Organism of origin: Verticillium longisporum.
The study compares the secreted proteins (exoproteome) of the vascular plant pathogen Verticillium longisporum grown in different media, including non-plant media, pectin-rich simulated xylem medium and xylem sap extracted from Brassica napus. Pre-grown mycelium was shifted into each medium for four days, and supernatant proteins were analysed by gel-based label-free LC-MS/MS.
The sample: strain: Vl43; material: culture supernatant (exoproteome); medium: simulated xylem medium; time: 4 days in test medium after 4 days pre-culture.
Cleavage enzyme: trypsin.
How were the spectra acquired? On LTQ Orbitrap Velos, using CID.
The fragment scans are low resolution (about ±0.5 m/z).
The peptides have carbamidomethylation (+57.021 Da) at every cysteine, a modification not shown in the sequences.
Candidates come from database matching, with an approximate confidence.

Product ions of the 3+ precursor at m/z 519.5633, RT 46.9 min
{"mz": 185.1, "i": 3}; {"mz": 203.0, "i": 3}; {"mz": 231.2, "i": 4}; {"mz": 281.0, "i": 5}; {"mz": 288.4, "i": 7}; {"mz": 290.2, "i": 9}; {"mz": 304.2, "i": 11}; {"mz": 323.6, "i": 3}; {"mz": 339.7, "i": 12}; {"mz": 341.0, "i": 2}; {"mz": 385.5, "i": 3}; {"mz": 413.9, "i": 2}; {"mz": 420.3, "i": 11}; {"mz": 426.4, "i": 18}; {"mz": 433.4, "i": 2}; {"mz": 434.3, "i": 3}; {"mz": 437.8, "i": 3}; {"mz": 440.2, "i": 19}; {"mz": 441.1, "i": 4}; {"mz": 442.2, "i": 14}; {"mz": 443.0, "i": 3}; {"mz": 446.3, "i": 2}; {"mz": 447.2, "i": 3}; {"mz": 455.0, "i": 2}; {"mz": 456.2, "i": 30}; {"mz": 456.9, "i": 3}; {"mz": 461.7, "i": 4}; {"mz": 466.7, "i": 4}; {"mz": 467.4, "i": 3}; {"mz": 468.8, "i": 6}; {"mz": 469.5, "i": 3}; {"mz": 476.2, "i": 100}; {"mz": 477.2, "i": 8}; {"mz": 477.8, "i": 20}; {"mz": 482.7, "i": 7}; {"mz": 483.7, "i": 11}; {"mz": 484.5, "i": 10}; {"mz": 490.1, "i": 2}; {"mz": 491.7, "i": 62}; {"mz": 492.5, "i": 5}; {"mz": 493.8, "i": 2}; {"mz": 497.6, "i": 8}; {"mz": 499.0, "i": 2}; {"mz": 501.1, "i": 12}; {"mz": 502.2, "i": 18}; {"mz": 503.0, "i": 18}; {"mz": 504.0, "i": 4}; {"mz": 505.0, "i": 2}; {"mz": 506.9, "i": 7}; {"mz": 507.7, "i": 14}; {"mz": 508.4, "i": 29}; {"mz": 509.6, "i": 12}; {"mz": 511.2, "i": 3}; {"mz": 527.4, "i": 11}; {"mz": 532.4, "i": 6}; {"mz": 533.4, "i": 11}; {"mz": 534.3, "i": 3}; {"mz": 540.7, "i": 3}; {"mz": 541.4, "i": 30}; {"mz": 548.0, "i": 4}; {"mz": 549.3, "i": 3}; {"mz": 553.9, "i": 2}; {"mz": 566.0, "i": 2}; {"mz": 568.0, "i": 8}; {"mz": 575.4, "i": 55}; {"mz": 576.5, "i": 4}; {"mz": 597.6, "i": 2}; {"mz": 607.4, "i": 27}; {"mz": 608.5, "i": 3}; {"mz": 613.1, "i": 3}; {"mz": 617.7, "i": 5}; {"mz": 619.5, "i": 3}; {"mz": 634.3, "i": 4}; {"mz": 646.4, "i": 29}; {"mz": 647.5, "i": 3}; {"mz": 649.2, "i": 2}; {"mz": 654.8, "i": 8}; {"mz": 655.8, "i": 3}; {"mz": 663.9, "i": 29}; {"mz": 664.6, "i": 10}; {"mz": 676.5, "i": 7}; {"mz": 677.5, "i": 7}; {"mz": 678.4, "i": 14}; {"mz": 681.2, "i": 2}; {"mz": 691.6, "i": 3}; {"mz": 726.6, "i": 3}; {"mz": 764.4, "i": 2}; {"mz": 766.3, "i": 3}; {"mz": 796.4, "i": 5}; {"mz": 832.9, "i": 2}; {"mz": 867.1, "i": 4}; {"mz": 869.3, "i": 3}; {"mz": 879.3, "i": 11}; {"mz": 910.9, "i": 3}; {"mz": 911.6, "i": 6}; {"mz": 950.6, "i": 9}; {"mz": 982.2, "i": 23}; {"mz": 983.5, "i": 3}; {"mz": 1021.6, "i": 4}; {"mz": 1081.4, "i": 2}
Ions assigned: y2 +DR 290.2; y3 +W 476.2; y4 +V 575.4; y5 +A 646.4; y10 2+ 663.9; b7 2+ 456.2; b8 +A 982.2; b8 2+ 491.7; b9 +V 1081.4; b9 2+ 541.4; y10-H2O 2+ 654.8; y3 isotope 477.2; y4 isotope 576.5; y5 isotope 647.5
Best hit: DDPHW[Dioxidation]DIAVWDR, likely, 70%